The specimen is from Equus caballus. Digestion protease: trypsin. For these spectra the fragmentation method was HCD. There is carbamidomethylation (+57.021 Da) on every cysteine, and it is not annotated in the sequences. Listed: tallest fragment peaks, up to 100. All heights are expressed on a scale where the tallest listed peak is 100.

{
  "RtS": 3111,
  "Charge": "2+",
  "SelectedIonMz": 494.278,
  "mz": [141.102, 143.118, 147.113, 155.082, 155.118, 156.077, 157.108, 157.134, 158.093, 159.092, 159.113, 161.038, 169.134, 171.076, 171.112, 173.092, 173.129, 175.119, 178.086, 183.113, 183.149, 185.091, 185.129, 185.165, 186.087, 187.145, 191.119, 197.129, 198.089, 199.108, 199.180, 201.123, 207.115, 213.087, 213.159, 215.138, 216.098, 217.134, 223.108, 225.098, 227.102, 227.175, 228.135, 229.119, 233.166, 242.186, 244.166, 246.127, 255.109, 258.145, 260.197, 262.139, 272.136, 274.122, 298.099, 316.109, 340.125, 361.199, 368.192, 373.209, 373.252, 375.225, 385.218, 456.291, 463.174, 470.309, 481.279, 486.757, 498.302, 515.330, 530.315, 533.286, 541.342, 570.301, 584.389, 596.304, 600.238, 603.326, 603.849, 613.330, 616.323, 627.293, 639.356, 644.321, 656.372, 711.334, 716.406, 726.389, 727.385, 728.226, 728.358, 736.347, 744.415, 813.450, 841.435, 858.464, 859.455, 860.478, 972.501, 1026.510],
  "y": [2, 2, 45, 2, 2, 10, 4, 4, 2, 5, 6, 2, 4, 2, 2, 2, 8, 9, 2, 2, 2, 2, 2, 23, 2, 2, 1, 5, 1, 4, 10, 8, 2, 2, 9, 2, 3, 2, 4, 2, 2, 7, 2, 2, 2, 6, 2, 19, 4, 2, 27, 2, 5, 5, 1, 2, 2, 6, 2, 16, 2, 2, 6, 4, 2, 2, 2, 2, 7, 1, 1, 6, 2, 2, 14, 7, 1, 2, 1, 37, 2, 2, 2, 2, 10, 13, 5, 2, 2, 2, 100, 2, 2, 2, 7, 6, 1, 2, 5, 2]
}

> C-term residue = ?
Lysine, i.e. K.

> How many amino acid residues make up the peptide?
Number of residues: 8.

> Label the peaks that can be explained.
147.113	y1 +K
260.197	y2 +L
375.225	y3 +D
603.326	y5 +LD
272.136	b2 +RD
385.218	b3 +L
498.302	b4 +L
613.330	b5 +D
728.358	b6 +D
841.435	b7 +L
242.186	y2-H2O
255.109	b2-NH3
368.192	b3-NH3
481.279	b4-NH3
596.304	b5-NH3
711.334	b6-NH3
470.309	a4
813.450	a7
199.180	int(LL-CO)
201.123	int(DL-CO)
227.175	int(LL)
229.119	int(DL)

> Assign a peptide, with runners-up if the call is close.
RDLLDDLK
Match confidence: confident, 99%

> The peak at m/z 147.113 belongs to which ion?
The ion y1 accounts for m/z 147.113: the last residue (K), charge 1+.

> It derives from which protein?
Annexin (ANXA5, A0A3Q2I5B6), residues 92 to 99.

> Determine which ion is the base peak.
The peak at m/z 728.358 is assigned to b6, which represents the first 6 residues (RDLLDD), charge 1+.